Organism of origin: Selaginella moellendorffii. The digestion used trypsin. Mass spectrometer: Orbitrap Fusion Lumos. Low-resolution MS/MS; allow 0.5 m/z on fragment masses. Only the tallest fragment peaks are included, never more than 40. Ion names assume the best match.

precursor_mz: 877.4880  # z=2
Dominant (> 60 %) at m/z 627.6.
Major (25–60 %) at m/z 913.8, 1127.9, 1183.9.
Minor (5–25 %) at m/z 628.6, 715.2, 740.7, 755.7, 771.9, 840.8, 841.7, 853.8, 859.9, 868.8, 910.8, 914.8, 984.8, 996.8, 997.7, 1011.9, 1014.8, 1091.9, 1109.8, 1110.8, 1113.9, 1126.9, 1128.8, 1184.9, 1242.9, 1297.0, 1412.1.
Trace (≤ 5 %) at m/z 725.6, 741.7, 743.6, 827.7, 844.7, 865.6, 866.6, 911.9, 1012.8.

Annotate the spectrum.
{"627.6": "y5", "628.6": "b6", "725.6": "b7-H2O", "740.7": "y6", "741.7": "y6 isotope", "743.6": "b7", "827.7": "b8-NH3", "844.7": "b8", "853.8": "y7", "868.8": "prec-H2O++", "910.8": "y8", "911.9": "y8 isotope", "996.8": "b10-H2O", "997.7": "b10-NH3", "1011.9": "y9", "1012.8": "y9 isotope", "1014.8": "b10", "1109.8": "b11-H2O or y10-NH3", "1126.9": "y10", "1127.9": "b11", "1128.8": "b11 isotope", "1183.9": "y11", "1184.9": "y11 isotope", "1297.0": "y12", "1412.1": "y13"}

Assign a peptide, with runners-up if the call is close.
QTIDLGDTGLIPLEIR, probability 0.99